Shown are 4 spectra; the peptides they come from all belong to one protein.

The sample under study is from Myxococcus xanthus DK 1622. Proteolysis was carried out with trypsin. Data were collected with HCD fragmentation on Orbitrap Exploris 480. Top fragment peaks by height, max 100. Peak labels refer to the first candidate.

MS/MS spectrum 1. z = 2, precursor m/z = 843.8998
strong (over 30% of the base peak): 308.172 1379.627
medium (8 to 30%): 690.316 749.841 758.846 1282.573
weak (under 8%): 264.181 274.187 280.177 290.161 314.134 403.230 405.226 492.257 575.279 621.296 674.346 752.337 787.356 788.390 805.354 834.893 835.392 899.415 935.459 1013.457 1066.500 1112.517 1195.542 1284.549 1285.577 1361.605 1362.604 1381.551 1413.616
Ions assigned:
  274.187 y2
  280.177 a3
  290.161 b3-18
  308.172 b3
  314.134 int. PSE
  403.230 y3
  405.226 b4
  492.257 b5
  575.279 y5
  621.296 b6
  674.346 y6
  690.316 y12^2
  749.841 y13-18^2
  752.337 b7
  758.846 y13^2
  787.356 y14^2
  788.390 y7
  834.893 precursor-18^2
  835.392 precursor-17^2
  899.415 b8
  935.459 y8
  1013.457 b9
  1066.500 y9
  1112.517 b10
  1195.542 y10
  1282.573 y11
  1361.605 y12-18
  1362.604 y12-17
  1379.627 y12
  1413.616 b13
Possible peptides: {"IGHPSEMFNVGDEVR": "firm, 99%"}

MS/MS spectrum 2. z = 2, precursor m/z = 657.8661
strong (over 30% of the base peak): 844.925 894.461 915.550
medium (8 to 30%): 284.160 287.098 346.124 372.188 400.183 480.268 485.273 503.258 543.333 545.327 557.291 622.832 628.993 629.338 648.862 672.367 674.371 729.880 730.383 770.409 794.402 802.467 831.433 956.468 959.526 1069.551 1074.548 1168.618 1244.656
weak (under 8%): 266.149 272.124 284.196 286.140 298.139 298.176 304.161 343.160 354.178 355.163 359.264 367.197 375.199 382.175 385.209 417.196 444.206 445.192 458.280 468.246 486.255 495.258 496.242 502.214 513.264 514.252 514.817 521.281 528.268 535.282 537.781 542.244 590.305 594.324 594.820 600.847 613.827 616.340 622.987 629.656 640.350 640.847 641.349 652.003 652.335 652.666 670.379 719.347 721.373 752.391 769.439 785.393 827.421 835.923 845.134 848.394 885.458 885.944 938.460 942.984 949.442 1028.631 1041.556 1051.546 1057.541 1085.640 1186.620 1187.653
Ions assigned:
  284.196 int. GIL
  286.140 int. DGI
  287.098 b4
  343.160 int. GDGI
  359.264 y3
  372.188 a5
  382.175 b5-18
  400.183 b5
  444.206 int. KEGE
  458.280 y8^2
  485.273 a6
  495.258 b6-18
  513.264 b6
  514.817 y9^2
  535.282 b11^2
  543.333 y10^2
  545.327 y5
  600.847 y11^2
  641.349 b7
  648.862 precursor-18^2
  674.371 y6
  752.391 b8-18
  770.409 b8
  802.467 y7
  827.421 b9
  915.550 y8
  938.460 b10-18
  956.468 b10
  1028.631 y9
  1041.556 a11
  1051.546 b11-18
  1069.551 b11
  1085.640 y10
  1168.618 b12
Possible peptides: {"GGDGILKEGEIVK": "firm, 99%"}
Further peaks fit a co-eluting peptide: SPVTEDVGLDKTNIQAER (3+), giving b3 284.160, y2 304.161, y3 375.199, b4 385.209, y4 503.258, b5 514.252, y5 616.340, y6 730.383, y7 831.433, y8 959.526, y9 1074.548, y11 1244.656

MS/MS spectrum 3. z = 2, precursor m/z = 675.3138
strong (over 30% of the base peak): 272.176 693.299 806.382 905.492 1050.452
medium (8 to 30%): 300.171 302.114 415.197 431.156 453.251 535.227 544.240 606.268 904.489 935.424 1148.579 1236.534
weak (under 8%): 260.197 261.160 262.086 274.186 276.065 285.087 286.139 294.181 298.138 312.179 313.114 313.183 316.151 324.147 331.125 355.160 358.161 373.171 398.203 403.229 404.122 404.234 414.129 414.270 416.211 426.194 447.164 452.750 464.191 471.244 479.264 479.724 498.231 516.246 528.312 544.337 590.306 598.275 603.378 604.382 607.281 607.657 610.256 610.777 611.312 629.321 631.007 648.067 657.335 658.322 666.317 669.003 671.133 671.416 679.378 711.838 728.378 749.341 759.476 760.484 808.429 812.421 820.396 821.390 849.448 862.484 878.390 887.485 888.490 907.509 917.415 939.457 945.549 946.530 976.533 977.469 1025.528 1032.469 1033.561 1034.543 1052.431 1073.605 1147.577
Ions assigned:
  272.176 a2
  300.171 b2
  302.114 int. WD
  358.161 int. DEI
  415.197 b3
  431.156 int. WDE
  447.164 y3-17
  464.191 y3
  516.246 a4
  535.227 y4
  544.240 b4
  606.268 y5
  610.256 y10-17^2
  693.299 y6
  806.382 y7
  917.415 y8-18
  935.424 y8
  1050.452 y9
  1236.534 y10
Possible peptides: {"IWDEISAAC[Carbamidomethyl]ER": "firm, 99%"}

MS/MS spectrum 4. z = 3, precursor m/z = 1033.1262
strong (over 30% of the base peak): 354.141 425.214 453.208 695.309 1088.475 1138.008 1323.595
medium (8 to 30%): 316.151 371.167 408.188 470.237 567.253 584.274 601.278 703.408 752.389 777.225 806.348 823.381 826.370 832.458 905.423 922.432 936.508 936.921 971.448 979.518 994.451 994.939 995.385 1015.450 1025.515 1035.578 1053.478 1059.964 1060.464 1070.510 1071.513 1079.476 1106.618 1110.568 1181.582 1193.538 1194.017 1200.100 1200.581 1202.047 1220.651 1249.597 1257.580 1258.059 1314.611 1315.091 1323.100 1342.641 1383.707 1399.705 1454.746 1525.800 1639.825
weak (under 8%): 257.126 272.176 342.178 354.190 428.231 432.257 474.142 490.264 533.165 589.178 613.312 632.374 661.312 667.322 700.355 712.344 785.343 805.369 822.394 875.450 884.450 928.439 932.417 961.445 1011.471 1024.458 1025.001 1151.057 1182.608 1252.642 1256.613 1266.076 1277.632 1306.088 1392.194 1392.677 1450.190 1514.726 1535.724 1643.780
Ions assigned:
  257.126 int. QQ
  342.178 int. QNV
  354.141 b3
  371.167 int. NQQ
  425.214 a4
  432.257 y3
  453.208 b4
  470.237 int. VNQQ
  490.264 y8^2
  567.253 b5
  632.374 y5
  667.322 a6
  695.309 b6
  700.355 y12^2
  703.408 y6
  805.369 b7-18
  806.348 b7-17
  822.394 y14^2
  823.381 b7
  832.458 y7
  905.423 b8-17
  922.432 b8
  936.921 y17^2
  961.445 b9-18
  979.518 y8
  994.451 y18^2
  1059.964 y19^2
  1060.464 y19^2 M+1
  1079.476 y20-18^2
  1088.475 y20^2
  1110.568 y9
  1138.008 y21^2
  1181.582 y10
  1193.538 y22-17^2
  1202.047 y22^2
  1252.642 y11
  1266.076 y23^2
  1323.100 y24^2
  1323.595 y24^2 M+1
  1399.705 y12
  1514.726 y13
  1643.780 y14
Possible peptides: {"[Gln->pyro-Glu]-QQNVNQQVGMDGGDEDFAAMFEASLKER": "firm, 99%"}

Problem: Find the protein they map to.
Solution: Small ribosomal subunit protein bS1 (rpsA, Q1D5U8).

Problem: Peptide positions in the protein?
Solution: QQNVNQQVGMDGGDEDFAAMFEASLKER (2-29), GGDGILKEGEIVK (30-42), IWDEISAACER (111-121), IGHPSEMFNVGDEVR (244-258).

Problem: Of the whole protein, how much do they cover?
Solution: Of the 570 residues in the protein, the peptides cover 67, or 12%.